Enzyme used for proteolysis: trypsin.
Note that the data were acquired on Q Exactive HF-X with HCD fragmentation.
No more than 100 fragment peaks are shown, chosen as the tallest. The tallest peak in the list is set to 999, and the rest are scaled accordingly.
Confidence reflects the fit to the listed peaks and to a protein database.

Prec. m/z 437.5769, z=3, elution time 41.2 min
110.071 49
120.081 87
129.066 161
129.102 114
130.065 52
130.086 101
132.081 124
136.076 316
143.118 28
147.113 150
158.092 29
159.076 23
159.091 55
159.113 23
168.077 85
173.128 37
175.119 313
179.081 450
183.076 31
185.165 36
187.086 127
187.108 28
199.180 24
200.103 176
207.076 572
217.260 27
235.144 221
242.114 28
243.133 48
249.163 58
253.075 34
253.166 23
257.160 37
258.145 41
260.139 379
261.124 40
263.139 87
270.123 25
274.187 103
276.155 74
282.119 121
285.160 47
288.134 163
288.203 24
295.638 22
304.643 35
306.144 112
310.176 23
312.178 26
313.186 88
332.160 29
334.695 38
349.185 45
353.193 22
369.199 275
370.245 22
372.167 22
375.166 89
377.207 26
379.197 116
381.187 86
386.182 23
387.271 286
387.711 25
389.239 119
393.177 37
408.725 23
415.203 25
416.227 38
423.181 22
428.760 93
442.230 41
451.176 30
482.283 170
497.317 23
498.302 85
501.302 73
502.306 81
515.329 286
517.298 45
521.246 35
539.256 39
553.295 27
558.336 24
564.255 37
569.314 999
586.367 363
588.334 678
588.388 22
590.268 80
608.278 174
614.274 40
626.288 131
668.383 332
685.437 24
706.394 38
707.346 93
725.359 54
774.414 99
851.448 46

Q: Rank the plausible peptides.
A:
- SGHVGTSVAQLVR (prob. 0.99)

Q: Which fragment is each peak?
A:
m/z 110.071: immonium H
m/z 158.092: y1-NH3
m/z 175.119: y1
m/z 257.160: y2-NH3
m/z 258.145: VGT internal
m/z 261.124: b6-H2O 2+
m/z 274.187: y2
m/z 282.119: b3
m/z 304.643: b7-H2O 2+
m/z 313.186: AQL internal
m/z 353.193: a4
m/z 370.245: y3-NH3
m/z 381.187: b4
m/z 387.271: y3
m/z 497.317: y4-H2O
m/z 498.302: y4-NH3
m/z 515.329: y4
m/z 521.246: b6-H2O
m/z 539.256: b6
m/z 586.367: y5
m/z 608.278: b7-H2O
m/z 626.288: b7
m/z 685.437: y6
m/z 707.346: b8-H2O
m/z 725.359: b8
Likely co-fragmented peptide: TWAQLEK (2+, m/z 438.23): y1 147.113, y2 276.155, b2 288.134, y3 389.239, y4 517.298, y5 588.334, y6 774.414